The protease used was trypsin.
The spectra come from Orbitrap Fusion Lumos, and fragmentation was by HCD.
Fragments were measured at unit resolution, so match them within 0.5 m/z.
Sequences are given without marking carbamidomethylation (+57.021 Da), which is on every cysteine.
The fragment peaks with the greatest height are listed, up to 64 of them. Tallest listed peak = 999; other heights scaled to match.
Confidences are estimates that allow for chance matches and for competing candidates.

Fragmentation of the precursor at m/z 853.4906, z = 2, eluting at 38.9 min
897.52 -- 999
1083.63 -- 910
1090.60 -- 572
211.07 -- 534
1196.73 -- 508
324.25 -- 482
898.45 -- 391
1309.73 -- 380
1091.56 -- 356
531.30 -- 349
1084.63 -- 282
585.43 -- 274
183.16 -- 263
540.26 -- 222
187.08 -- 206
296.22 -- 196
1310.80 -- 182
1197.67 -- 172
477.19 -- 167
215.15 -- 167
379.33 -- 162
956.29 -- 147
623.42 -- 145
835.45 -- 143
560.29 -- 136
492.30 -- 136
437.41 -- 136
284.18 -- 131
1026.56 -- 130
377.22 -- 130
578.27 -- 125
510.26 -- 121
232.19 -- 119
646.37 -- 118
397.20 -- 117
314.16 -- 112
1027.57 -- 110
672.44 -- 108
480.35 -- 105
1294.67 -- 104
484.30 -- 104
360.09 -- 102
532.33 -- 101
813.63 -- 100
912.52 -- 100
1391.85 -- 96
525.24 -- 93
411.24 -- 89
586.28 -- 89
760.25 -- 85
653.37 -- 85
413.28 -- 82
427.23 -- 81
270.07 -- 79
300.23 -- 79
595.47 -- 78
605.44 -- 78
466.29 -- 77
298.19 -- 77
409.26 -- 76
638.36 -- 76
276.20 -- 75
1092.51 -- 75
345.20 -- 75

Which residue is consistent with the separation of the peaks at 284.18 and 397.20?
Observed difference: 113.02. Matching residue: leucine or isoleucine (L/I). Residue mass: 113.08.

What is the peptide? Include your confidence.
  SVPILLGEPQSPDLLK [0.99]

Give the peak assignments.
b2+ 187.08
b3+ 284.18
b4-H2O+ 379.33
b4+ 397.20
b5-H2O+ 492.30
b5+ 510.26
y5+ 585.43
y5+ M+1 586.28
a6+ 595.47
b6-H2O+ 605.44
b6+ 623.42
y6+ 672.44
y8+ 897.52
y8+ M+1 898.45
y9+ 1026.56
y10+ 1083.63
y10+ M+1 1084.63
y11+ 1196.73
y11+ M+1 1197.67
y12+ 1309.73
y12+ M+1 1310.80

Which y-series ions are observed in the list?
y5, y6, y8, y9, y10, y11 and y12.